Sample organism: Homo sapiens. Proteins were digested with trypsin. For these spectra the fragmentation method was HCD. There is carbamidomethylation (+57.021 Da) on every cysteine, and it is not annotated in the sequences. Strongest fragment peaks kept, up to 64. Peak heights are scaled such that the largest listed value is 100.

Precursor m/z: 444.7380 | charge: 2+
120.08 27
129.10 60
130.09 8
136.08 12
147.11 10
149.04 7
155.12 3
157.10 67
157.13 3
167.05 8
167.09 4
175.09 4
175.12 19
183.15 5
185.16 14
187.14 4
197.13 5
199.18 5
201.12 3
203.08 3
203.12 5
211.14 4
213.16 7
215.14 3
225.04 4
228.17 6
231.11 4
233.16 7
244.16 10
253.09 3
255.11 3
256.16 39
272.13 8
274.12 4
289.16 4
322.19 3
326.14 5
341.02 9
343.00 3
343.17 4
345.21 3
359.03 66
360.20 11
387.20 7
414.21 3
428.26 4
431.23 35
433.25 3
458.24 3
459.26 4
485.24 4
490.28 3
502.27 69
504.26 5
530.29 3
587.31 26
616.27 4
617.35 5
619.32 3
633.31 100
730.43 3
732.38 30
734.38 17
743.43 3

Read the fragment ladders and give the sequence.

Neutral mass 887.461 Da (precursor m/z 444.7380, 2+).

y fragments, read from the C-terminus, starting with one water and one proton (19.018):
y1 175.12: +156.10 = R
y2 289.16: +114.04 = N
y3 360.20: +71.04 = A
y4 431.23: +71.03 = A
y5 502.27: +71.04 = A
y6 633.31: +131.04 = M
y7 732.38: +99.07 = V
From the final y ion to the full peptide (MH+): 156.09 = maybe R, or G + V; order not shown

b ions in order from the N-terminus, measured from a proton (1.007):
b ion 157.10: +156.09 = maybe R, or G + V; order not shown
b ion 256.16: +99.06 = V
b ion 387.20: +131.04 = M
b ion 458.24: +71.04 = A

From these steps alone: <156.09>VMAAANR.

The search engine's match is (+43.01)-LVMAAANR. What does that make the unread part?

156.09: (+43.01)-L, 156.090 by calculation
Total: 887.465 Da calculated, 887.461 Da from the precursor.

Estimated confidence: very strong
Peaks accounted for: y1 175.12; y2 289.16; y3 360.20; y4 431.23; y5 502.27; y6 633.31; y7 732.38; b1 157.10; b2 256.16; b3 387.20; b4 458.24; y2-NH3 272.13; y3-NH3 343.17; y4-NH3 414.21; y5-NH3 485.24; a1 129.10; a2 228.17; int MA-CO 175.09; int MA 203.08; int VM-CO 203.12; int VM 231.11; int MAA 274.12